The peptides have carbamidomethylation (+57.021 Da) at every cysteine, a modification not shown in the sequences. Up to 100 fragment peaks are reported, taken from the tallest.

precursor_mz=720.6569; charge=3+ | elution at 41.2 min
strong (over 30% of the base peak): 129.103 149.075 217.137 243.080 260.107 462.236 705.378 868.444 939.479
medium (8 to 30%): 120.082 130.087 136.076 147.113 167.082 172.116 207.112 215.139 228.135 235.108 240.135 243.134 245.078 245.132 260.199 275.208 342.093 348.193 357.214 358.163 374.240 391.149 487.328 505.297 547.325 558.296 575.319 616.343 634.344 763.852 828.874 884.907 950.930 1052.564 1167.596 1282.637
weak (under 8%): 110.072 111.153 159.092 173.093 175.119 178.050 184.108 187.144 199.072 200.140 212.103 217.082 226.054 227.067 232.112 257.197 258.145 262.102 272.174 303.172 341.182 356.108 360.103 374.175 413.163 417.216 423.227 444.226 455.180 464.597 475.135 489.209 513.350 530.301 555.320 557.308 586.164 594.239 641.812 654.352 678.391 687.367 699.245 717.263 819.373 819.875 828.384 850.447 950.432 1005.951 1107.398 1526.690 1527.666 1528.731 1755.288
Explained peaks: 147.113 = y1+ +K; 275.208 = y2+ +K; 505.297 = y4+ +TE; 634.344 = y5+ +E; 705.378 = y6+ +A; 868.444 = y7+ +Y; 939.479 = y8+ +A; 1052.564 = y9+ +L; 1167.596 = y10+ +D; 641.812 = y11++ +D; 1526.690 = y13+ +DE; 763.852 = y13++; 884.907 = y15++ +LE; 950.432 = y16++ +M; 260.107 = b2+ +MQ; 391.149 = b3+ +M; 1107.398 = b9+; 129.103 = y1-H2O+; 130.087 = y1-NH3+; 257.197 = y2-H2O+; 687.367 = y6-H2O+; 819.373 = y14-H2O++; 1005.951 = y17-NH3++; 243.080 = b2-NH3+; 232.112 = a2+; 207.112 = int AY-CO; 215.139 = int LE-CO; 217.082 = int ED-CO; 217.137 = int ML-CO; 227.067 = int ED-H2O; 235.108 = int AY; 240.135 = int EK-H2O; 243.134 = int LE; 245.078 = int ED; 245.132 = int ML; 258.145 = int EK; 342.093 = int DED-H2O; 348.193 = int LAY; 358.163 = int LED; 360.103 = int DED; 374.175 = int MLE; 475.135 = int DEDD; 136.076 = imm. Y; 819.875 = y14-H2O++ isotope; 950.930 = y16++ isotope
Interpretation: MQMLEDEDDLAYAETEKK with an M+1 precursor
Assignment confidence: 90%
Next best: none
PTMs: none
Calculated monoisotopic mass: 2157.9446 Da
Share of listed intensity explained: 67%
Cleavages seen: 13 of 17
Protein match: Cytoplasmic dynein 1 heavy chain 1 (DYNC1H1, Q14204)
Residues: 4346-4363

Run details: Sample origin: Homo sapiens. The protein sample was treated with trypsin for digestion. Fragmentation by HCD.